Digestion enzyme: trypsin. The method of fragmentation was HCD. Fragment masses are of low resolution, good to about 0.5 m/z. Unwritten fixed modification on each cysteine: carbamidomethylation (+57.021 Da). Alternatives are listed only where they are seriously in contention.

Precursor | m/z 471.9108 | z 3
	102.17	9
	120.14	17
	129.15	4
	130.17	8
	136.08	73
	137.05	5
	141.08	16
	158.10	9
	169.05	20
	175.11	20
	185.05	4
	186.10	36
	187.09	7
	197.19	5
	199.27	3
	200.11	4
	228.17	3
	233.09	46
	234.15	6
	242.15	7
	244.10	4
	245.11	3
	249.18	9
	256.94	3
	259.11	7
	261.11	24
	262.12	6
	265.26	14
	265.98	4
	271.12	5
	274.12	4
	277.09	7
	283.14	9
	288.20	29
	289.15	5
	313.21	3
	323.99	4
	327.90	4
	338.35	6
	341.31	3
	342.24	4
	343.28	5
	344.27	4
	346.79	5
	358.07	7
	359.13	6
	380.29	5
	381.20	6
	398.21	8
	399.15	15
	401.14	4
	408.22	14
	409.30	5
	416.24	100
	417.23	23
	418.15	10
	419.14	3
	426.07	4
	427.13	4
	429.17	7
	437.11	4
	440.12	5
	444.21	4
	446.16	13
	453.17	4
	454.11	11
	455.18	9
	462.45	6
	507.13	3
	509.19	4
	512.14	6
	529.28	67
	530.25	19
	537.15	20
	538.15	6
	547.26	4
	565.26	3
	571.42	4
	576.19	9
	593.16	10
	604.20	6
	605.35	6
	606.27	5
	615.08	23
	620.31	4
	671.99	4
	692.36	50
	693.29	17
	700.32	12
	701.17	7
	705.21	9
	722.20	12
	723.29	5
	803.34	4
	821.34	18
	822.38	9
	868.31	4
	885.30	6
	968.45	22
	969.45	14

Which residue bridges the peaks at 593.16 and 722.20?
Measured gap 129.04 versus residue mass 129.04: a match to glutamate (E).

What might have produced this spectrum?
ANPYFEYLQIR
Match probability: 0.99

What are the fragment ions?
175.11: y1 | 288.20: y2 | 416.24: y3 | 529.28: y4 | 265.26: y4²⁺ | 692.36: y5 | 346.79: y5²⁺ | 821.34: y6 | 968.45: y7 | 615.08: y9²⁺ | 186.10: b2 | 283.14: b3 | 446.16: b4 | 593.16: b5 | 722.20: b6 | 885.30: b7 | 271.12: y2-NH3 | 398.21: y3-H2O | 399.15: y3-NH3 | 169.05: b2-NH3 | 429.17: b4-NH3 | 576.19: b5-NH3 | 705.21: b6-NH3 | 158.10: a2 or y1-NH3 | 120.14: imm. F | 136.08: imm. Y | 417.23: y3 iso1 | 530.25: y4 iso1 | 693.29: y5 iso1 | 723.29: b6 iso1 | 822.38: y6 iso1 | 969.45: y7 iso1

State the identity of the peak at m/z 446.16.
The ion observed at m/z 446.16 is b4. It represents the first 4 residues (ANPY), charge 1+.

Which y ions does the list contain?
y1, y2, y3, y4, y5, y6, y7 and y9.